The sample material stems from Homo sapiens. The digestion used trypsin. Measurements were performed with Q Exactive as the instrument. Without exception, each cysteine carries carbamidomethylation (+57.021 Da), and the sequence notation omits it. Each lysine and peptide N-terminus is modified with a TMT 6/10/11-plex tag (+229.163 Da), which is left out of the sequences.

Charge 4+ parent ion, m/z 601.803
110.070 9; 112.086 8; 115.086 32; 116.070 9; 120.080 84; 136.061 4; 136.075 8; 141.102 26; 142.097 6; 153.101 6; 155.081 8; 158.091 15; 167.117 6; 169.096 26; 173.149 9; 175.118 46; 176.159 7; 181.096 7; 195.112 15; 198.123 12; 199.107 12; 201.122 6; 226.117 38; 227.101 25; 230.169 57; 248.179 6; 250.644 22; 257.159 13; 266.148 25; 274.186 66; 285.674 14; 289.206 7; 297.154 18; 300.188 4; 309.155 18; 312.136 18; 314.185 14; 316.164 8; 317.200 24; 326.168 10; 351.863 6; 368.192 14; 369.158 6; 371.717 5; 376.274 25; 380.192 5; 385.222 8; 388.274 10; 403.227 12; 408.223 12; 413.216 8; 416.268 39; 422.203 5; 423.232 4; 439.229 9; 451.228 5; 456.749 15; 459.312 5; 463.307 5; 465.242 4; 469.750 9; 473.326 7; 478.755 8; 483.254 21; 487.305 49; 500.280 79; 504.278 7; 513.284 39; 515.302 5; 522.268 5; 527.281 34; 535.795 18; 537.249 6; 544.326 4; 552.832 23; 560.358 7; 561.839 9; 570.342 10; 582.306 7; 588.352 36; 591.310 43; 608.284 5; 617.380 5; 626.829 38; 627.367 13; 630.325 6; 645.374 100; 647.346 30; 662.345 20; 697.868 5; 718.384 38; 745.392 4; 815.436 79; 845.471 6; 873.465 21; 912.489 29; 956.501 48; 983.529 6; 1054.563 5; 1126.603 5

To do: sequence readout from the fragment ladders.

With a charge of 4+, the precursor at m/z 601.803 amounts to 2403.183 Da as a neutral molecule.

In the y series, reading runs from the C-terminus and begins at water plus a proton (19.018):
y1 175.118: +156.100 = R
y2 274.186: +99.068 = V
y3 403.227: +129.041 = E
y4 500.280: +97.053 = P
y5 647.346: +147.066 = F
y6 718.384: +71.038 = A
y7 815.436: +97.052 = P
y8 912.489: +97.053 = P
y9 983.529: +71.040 = A
y10 1054.563: +71.034 = A
From the final y ion to the full peptide (MH+): 1349.63 = an unresolved gap

b ions, from the N-terminus, starting at a proton (1.007):
b1 317.200: +316.193 = S with the terminal +229.16
b2 416.268: +99.068 = V
b3 487.305: +71.037 = A
b4 588.352: +101.047 = T
b5 645.374: +57.022 = G
b7 873.465: +228.091 = a gap consistent with M + P, or N + N

Across the two ladders, b 873.465 to the complement of y 1054.563: 477.17 = an unresolved gap

What the steps support is SVATG[gap 228.091][gap 477.17]AAPPAFPEVR; they leave the rest open.

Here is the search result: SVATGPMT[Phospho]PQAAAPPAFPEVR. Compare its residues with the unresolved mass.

228.091 Da is PM, whose residues add up to 228.093.
477.17 Da is T[Phospho]PQA, whose residues add up to 477.162.
Total: 2403.186 Da calculated, 2403.183 Da from the precursor.

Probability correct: 99%
Peak annotations: b5 at 645.374 | F immonium at 120.080 | y7 at 815.436 | y4 at 500.280 | y2 at 274.186 | cleaved tag at 230.169 | b3 at 487.305 | b8-H3PO4 at 956.501 | y1 at 175.118 | b2 at 416.268 | int. PQ at 226.117 | y6 at 718.384 | b4 at 588.352 | y5 at 647.346 | y8 at 912.489 | int. AP at 169.096 | int. AP-CO at 141.102 | int. PE at 227.101 | int. APP at 266.148 | b1 at 317.200 | y4++ at 250.644 | b7 at 873.465 | y4-NH3 at 483.254 | int. PQA at 297.154 | int. PP at 195.112 | y1-NH3 at 158.091 | y8++ at 456.749 | int. PQAA at 368.192 | y2-NH3 at 257.159 | b5-H2O at 627.367 | int. PQ-CO at 198.123 | int. PE-CO at 199.107 | y3 at 403.227 | y7++ at 408.223 | a2 at 388.274 | int. PEV at 326.168 | b4-H2O at 570.342 | int. PQAAA at 439.229 | int. PAF at 316.164 | int. GP at 155.081 | int. PPAF at 413.216 | R-NH3 immonium at 112.086 | a4 at 560.358 | a1 at 289.206 | a7 at 845.471 | y9 at 983.529 | int. PP-CO at 167.117 | y5-NH3 at 630.325 | a5 at 617.380 | a3 at 459.312 | y10 at 1054.563